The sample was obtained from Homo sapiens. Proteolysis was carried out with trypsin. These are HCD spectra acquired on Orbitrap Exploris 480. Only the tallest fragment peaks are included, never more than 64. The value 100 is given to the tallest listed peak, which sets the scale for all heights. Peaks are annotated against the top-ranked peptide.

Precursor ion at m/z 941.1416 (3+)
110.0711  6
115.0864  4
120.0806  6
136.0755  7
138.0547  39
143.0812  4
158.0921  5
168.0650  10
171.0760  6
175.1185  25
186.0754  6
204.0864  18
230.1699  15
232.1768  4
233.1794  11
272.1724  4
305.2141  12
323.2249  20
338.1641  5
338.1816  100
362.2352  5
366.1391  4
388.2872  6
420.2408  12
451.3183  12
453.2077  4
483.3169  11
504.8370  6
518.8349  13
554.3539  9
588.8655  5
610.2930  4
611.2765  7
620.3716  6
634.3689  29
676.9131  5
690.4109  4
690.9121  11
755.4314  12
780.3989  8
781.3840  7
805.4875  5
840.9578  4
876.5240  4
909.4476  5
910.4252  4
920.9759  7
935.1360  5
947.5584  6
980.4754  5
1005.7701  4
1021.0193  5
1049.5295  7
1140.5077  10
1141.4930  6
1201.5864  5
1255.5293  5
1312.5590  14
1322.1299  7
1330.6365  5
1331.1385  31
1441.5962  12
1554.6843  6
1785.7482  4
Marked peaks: 175.1185 is y(1), 338.1816 is y(2), 453.2077 is y(3), 611.2765 is y(5), 781.3840 is y(7), 910.4252 is y(8), 1141.4930 is y(10), 1255.5293 is y(11), 1312.5590 is y(12), 1441.5962 is y(13), 1554.6843 is y(14), 1785.7482 is y(16), 1201.5864 is y(19)^2, 420.2408 is b(1), 483.3169 is b(3)^2, 518.8349 is b(4)^2, 554.3539 is b(5)^2, 634.3689 is b(6)^2, 690.9121 is b(7)^2, 755.4314 is b(8)^2, 840.9578 is b(10)^2, 920.9759 is b(11)^2, 1021.0193 is b(13)^2, 1049.5295 is b(14)^2, 158.0921 is y(1)-NH3, 935.1360 is p-H2O^3, 115.0864 is int. AA-CO, 143.0812 is int. AA, 136.0755 is imm(Y), 305.2141 is tag ion
Sequence: (tmtpro)-DK(tmtpro)LAAC(cam)LEGNC(cam)AEGLGTN(deam)YR (very high, 99%)
Chemical formula: C106[13C]14H195N29[15N]4O40S2
Theoretical neutral mass: 2820.4032 Da
Error: -0.1 ppm
Matched intensity: 55%
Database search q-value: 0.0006
Organism: Homo sapiens
Observed mass: 2820.403 Da
Residues the ladder does not order: K2-L3, G16-T17